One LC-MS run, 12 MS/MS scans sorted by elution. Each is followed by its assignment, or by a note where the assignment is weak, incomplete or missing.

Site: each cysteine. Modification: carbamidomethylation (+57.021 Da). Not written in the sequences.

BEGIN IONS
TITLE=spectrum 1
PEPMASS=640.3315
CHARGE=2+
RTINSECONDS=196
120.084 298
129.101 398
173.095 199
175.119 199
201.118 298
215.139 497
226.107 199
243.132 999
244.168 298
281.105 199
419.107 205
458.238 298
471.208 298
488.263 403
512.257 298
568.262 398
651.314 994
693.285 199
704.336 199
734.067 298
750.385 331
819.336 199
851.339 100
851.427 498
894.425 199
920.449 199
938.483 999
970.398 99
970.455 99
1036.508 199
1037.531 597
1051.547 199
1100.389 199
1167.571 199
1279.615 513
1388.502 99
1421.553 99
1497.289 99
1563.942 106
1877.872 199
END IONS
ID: LEVSTVYPSER
Estimated confidence: 0.90
Assignments:
243.132 → b2
651.314 → y5
1037.531 → y9
851.427 → y7
215.139 → a2
750.385 → y6
175.119 → y1
920.449 → y8-H2O

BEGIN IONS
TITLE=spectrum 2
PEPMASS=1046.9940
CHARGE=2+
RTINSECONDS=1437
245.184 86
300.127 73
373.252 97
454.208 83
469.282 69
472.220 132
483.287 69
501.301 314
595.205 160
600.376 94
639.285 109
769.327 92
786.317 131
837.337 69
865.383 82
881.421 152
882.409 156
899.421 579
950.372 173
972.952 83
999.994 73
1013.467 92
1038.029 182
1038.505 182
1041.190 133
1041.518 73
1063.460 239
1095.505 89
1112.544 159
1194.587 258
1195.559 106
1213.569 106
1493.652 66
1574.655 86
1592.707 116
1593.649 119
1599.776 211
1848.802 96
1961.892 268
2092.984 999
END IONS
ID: unidentified

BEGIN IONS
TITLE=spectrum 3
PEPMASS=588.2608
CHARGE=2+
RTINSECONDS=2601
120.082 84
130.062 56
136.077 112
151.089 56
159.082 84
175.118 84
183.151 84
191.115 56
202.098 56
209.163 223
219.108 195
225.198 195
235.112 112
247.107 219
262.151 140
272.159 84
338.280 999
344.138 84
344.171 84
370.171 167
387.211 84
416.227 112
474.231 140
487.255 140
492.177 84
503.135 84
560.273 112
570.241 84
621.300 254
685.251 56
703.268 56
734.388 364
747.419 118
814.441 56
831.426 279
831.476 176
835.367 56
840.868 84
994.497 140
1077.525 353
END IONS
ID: T(+79.97)YPLFSPDR
Estimated confidence: 0.99
Assignments:
734.388 → y6
831.426 → y7
621.300 → y5
247.107 → b2-H3PO4
370.171 → y3-NH3
474.231 → y4
994.497 → y8
136.077 → immonium Y
416.227 → y7++
120.082 → immonium F
175.118 → y1

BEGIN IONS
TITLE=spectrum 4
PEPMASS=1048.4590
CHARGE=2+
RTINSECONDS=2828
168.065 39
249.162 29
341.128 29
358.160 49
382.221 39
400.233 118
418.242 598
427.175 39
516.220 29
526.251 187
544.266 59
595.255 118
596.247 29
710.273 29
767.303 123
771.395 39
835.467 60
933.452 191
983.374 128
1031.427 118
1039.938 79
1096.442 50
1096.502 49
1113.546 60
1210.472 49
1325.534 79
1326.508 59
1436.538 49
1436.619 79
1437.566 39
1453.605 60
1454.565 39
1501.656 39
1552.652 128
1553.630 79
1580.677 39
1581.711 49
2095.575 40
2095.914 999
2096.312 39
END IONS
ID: DEISVVQDNLSEGDPSS(+79.97)PK
Estimated confidence: 0.75
Also possible: DEISVVQDNLSEGDPS(+79.97)SPK, 0.25
Assignments for the first candidate:
2095.914 → precursor
526.251 → b5-H2O
983.374 → y9
1552.652 → y14
767.303 → y7
595.255 → y5
1039.938 → precursor-NH3++
1325.534 → y12
1113.546 → b10
1453.605 → y13
544.266 → b5
1096.442 → y10
358.160 → b3
1436.538 → y13-NH3
1581.711 → b15-NH3
1096.502 → b10-NH3
427.175 → b4-H2O
771.395 → b7
1501.656 → b14
1580.677 → b15-H2O
710.273 → y6

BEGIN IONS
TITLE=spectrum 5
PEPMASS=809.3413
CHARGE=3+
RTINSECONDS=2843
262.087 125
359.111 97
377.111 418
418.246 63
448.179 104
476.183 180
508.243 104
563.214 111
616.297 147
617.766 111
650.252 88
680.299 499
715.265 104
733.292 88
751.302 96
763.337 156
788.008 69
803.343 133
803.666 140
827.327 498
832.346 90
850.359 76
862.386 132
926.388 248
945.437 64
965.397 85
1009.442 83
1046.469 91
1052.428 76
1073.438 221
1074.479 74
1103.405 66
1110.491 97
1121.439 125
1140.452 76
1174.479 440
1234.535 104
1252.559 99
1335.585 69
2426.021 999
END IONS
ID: no peptide assigned

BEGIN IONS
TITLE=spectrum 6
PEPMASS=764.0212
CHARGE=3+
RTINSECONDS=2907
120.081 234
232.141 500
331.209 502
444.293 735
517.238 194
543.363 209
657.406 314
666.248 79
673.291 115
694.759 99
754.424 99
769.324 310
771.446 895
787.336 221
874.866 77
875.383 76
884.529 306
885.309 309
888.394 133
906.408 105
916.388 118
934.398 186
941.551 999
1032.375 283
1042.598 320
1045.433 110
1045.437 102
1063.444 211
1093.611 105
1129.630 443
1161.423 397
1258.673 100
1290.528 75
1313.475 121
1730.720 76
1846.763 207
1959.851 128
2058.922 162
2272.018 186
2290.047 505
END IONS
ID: RGESSS(+79.97)SGGFESTGLNNVIVGR
Estimated confidence: 0.50
Also possible: RGESSSS(+79.97)GGFESTGLNNVIVGR, 0.40
Assignments for the first candidate:
941.551 → y9
771.446 → y7
444.293 → y4
2290.047 → precursor
331.209 → y3
232.141 → y2
1129.630 → y11
1161.423 → b11
1042.598 → y10
657.406 → y6
885.309 → b9
884.529 → y8
1032.375 → b10
120.081 → immonium F
787.336 → b9-H3PO4
1063.444 → b11-H3PO4
543.363 → y5
1846.763 → b18
517.238 → b5
934.398 → b10-H3PO4
2058.922 → b20
1959.851 → b19
673.291 → b7-H3PO4
1258.673 → y12
754.424 → y7-NH3
694.759 → b14-H2O++
666.248 → b13-H2O++

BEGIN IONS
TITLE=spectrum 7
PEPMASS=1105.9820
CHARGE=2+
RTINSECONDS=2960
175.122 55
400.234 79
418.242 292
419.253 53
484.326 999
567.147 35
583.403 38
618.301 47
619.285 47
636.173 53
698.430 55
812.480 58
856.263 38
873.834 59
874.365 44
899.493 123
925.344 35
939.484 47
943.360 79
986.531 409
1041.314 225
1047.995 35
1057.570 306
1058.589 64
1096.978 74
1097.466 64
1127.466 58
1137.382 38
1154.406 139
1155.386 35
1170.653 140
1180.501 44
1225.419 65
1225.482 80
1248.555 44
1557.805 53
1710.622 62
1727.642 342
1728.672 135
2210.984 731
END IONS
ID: (-17.03)-QSS(+79.97)NSSSDNALASSNDVPIVR
Estimated confidence: 0.35
Also possible: (-17.03)-QSSNS(+79.97)SSDNALASSNDVPIVR, 0.30; (-17.03)-QS(+79.97)SNSSSDNALASSNDVPIVR, 0.25
Assignments for the first candidate:
484.326 → y4
986.531 → y9
1727.642 → b17
1057.570 → y10
1041.314 → b10
1170.653 → y11
1154.406 → b11
899.493 → y8
1096.978 → precursor-H2O++
1225.419 → b12
1097.466 → precursor-NH3++
1710.622 → b17-NH3
1127.466 → b12-H3PO4
175.122 → y1
698.430 → y6
636.173 → b6-H2O
1557.805 → y15
583.403 → y5
1137.382 → b11-NH3
567.147 → b5

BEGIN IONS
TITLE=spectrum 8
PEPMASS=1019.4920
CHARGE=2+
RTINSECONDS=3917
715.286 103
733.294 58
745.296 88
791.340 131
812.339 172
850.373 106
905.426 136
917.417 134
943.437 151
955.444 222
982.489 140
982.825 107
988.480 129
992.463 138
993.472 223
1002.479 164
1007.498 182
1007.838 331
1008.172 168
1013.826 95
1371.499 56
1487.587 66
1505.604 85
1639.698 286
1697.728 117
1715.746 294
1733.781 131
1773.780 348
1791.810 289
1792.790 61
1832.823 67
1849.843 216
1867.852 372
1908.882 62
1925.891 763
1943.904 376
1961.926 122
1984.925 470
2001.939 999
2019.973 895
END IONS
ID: no peptide assigned

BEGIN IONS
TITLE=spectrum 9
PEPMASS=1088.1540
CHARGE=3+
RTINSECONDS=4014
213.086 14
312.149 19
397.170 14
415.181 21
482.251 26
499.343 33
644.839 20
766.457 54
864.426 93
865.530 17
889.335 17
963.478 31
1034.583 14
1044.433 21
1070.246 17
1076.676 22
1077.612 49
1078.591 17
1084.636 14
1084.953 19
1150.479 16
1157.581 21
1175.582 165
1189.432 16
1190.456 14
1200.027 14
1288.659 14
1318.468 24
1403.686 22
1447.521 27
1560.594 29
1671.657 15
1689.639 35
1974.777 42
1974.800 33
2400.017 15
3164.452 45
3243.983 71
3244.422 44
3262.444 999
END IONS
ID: EYSQDHEANDEEIEGLDLPDVPTS(+79.97)PVRK
Estimated confidence: 0.80
Also possible: EYSQDHEANDEEIEGLDLPDVPT(+79.97)SPVRK, 0.10
Assignments for the first candidate:
3262.444 → precursor
1175.582 → y10
864.426 → y7
766.457 → y7-H3PO4
1077.612 → y10-H3PO4
1974.777 → b17
1689.639 → b14
499.343 → y4
1560.594 → b13
1447.521 → b12
482.251 → y8++
1318.468 → b11
1403.686 → y12
1044.433 → b18++
415.181 → internal EGLD
1157.581 → y10-H2O
644.839 → y11++
889.335 → b7
865.530 → y8-H3PO4
1189.432 → b10
1150.479 → b20++
1671.657 → b14-H2O
1288.659 → y11
1200.027 → b21++

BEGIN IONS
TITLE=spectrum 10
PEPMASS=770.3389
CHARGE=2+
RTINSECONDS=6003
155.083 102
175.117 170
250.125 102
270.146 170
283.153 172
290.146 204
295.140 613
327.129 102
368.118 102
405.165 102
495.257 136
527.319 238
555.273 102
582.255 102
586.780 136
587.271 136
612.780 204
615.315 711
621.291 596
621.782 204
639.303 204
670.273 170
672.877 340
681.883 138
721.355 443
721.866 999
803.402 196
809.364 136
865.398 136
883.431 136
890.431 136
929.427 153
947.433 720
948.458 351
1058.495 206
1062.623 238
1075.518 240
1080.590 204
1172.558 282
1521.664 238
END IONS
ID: SLS(+79.97)PQGSSTPIDDR
Estimated confidence: 0.98
Assignments:
947.433 → y9
615.315 → y5
621.291 → y12-H3PO4++
721.355 → precursor-H3PO4++
1172.558 → y11
1075.518 → y10
1058.495 → y10-NH3
290.146 → y2
639.303 → b7-H3PO4
803.402 → y7
175.117 → y1
270.146 → b3-H3PO4
670.273 → y12++
929.427 → y9-H2O
495.257 → b5-H3PO4
586.780 → y11++
890.431 → y8
368.118 → b3
405.165 → y3

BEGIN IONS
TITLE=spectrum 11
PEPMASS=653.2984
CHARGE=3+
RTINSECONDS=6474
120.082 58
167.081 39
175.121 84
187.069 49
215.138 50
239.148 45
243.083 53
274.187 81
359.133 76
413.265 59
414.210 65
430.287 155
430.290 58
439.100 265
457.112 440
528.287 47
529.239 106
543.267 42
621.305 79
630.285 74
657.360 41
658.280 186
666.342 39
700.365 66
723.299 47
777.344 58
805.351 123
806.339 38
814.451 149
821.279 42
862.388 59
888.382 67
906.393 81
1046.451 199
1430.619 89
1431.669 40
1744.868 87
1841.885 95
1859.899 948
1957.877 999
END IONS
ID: DAARDEFTAS(+79.97)PTADVRR
Estimated confidence: 0.98
Assignments:
1957.877 → precursor
1046.451 → b10-H3PO4
658.280 → b6
430.287 → y3
814.451 → y7
805.351 → b7
529.239 → b5
1430.619 → b14-H3PO4
1744.868 → y16-H3PO4
175.121 → y1
906.393 → b8
630.285 → a6
888.382 → b8-H2O
700.365 → y6-NH3
414.210 → b4
413.265 → y3-NH3
120.082 → immonium F
187.069 → b2
528.287 → y4-NH3
666.342 → y12-H3PO4++

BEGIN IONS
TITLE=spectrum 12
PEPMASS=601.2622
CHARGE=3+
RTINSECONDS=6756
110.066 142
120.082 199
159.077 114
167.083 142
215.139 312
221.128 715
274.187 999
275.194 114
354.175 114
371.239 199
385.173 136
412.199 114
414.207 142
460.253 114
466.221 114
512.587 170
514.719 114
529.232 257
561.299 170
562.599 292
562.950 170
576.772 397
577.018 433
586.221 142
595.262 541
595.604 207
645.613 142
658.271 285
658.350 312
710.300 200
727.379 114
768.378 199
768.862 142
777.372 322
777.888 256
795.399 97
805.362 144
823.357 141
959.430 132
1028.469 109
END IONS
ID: DAARDEFTAS(+79.97)PTADVR
Estimated confidence: 0.75
Also possible: DAARDEFT(+79.97)ASPTADVR, 0.20
Assignments for the first candidate:
274.187 → y2
595.262 → precursor-H2O+++
658.350 → y6
658.271 → b6
529.232 → b5
120.082 → immonium F
561.299 → y5
805.362 → b7
414.207 → b4
385.173 → internal PTAD
959.430 → b9-H2O
159.077 → a2
460.253 → y4
727.379 → y7-H3PO4

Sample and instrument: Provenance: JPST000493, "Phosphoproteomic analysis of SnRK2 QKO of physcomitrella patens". Recorded for this sample: organism: Physcomitrella patens. Digestion protease: trypsin. Spectra from TripleTOF 5600.